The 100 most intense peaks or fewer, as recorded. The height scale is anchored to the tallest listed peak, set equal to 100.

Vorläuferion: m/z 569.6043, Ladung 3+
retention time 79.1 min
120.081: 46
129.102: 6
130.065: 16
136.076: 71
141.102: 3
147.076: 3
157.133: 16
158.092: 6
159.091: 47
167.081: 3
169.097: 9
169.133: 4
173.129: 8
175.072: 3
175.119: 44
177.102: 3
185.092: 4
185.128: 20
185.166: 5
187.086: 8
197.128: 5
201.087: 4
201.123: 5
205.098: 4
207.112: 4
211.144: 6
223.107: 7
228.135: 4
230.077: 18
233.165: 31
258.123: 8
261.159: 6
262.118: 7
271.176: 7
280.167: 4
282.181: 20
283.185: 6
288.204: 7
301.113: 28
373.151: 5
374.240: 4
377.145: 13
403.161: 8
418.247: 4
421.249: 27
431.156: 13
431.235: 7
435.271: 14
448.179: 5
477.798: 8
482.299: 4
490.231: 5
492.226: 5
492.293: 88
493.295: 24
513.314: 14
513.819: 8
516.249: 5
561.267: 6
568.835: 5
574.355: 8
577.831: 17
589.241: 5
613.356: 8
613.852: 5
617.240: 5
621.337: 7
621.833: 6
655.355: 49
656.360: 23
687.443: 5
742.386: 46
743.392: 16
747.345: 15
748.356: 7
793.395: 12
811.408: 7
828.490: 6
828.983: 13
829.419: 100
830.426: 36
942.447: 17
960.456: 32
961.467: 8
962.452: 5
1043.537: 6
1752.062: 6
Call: IFNDAWMSSYGFLR
Est. probability: 99%
Modified residues: none
Molecular formula: C80H111N19O21S
Calculated monoisotopic mass: 1705.7923 Da
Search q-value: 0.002
Protein: Probable cystathionine beta-synthase Rv1077 (cbs, P9WP51)
Residues whose order the peaks leave open: I1-F2, N3-D4
Peaks accounted for: 175.12 is y1 +R; 288.20 is y2 +L; 435.27 is y3 +F; 492.29 is y4 +G; 655.36 is y5 +Y; 742.39 is y6 +S; 829.42 is y7 +S; 960.46 is y8 +M; 261.16 is b2 +IF; 490.23 is b4 +ND; 561.27 is b5 +A; 747.35 is b6 +W; 158.09 is y1-NH3; 271.18 is y2-NH3; 418.25 is y3-NH3; 811.41 is y7-H2O; 942.45 is y8-H2O; 233.17 is a2; 147.08 is internal-SS-CO; 175.07 is internal-SS; 177.10 is internal-GF-CO; 205.10 is internal-GF; 230.08 is internal-ND; 258.12 is internal-AW; 262.12 is internal-FN; 301.11 is internal-NDA; 373.15 is internal-DAW; 377.15 is internal-FND; 448.18 is internal-FNDA; 120.08 is imm. F; 136.08 is imm. Y; 159.09 is imm. W; 493.30 is y4 isotope; 656.36 is y5 isotope; 743.39 is y6 isotope; 748.36 is b6 isotope; 830.43 is y7 isotope; 961.47 is y8 isotope

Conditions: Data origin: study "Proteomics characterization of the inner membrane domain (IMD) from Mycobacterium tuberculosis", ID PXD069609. Sample source (organism): Mycobacterium tuberculosis TBR27. Experimental condition: material: inner membrane domain fraction; medium: Middlebrook 7H9 with OADC. Enzyme used for proteolysis: trypsin. Recorded on Q Exactive.